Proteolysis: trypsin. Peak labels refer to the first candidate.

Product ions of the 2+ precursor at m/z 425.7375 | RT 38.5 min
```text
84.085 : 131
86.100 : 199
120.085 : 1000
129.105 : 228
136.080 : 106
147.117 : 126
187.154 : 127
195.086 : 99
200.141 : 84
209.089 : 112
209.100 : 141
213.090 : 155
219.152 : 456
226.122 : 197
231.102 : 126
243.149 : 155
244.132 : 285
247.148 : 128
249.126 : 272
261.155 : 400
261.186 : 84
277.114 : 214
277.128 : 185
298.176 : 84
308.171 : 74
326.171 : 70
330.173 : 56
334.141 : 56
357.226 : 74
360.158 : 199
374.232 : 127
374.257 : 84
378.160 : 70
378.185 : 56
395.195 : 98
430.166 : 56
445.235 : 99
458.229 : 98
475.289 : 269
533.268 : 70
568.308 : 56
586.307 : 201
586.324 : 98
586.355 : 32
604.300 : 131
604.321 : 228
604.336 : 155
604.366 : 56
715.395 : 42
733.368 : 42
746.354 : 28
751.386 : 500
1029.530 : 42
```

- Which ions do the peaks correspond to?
  y2+ at 261.155; y3+ at 374.232; y4+ at 475.289; y5+ at 604.336; y6+ at 751.386; b2+ at 247.148; y2-NH3+ at 244.132; y5-H2O+ at 586.324; a2+ at 219.152

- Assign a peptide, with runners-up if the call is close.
  VFETLNK
Certainty: 99%

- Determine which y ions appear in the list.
  y2, y3, y4, y5 and y6.